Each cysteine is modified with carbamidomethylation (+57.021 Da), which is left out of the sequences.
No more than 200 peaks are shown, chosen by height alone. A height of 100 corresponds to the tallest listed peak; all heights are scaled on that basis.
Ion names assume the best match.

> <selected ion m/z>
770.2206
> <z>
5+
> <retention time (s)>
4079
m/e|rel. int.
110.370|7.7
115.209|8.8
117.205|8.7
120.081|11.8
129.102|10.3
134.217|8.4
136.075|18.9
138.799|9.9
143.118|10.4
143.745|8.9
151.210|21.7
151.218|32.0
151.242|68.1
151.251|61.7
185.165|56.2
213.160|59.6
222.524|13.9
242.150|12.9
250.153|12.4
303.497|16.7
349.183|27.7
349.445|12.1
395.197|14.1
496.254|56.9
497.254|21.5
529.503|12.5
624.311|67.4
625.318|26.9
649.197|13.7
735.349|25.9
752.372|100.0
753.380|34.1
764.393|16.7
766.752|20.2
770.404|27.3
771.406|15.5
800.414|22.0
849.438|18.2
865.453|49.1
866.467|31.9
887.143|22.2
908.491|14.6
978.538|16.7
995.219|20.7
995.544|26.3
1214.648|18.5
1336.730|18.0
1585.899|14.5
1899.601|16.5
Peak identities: immonium F 120.08; a2 185.17; b2 213.16; QL internal 242.15; y3 349.18; y4 496.25; y4 iso1 497.25; y5 624.31; y5 iso1 625.32; y6-NH3 735.35; y6 752.37; y6 iso1 753.38; y7 865.45; y8 978.54
Plausible peptides:
1) VLVTEKAGMQLNLEELQKKLEMTELLLQQFSSR, 60%
2) other, 40%
Precursor neutral mass: 3846.067 Da

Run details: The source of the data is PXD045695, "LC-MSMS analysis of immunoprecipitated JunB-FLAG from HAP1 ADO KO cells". The biological material was derived from Homo sapiens. The proteins underwent trypsin digestion. The peptide ions were fragmented by HCD; the mass spectrometer was Orbitrap Eclipse.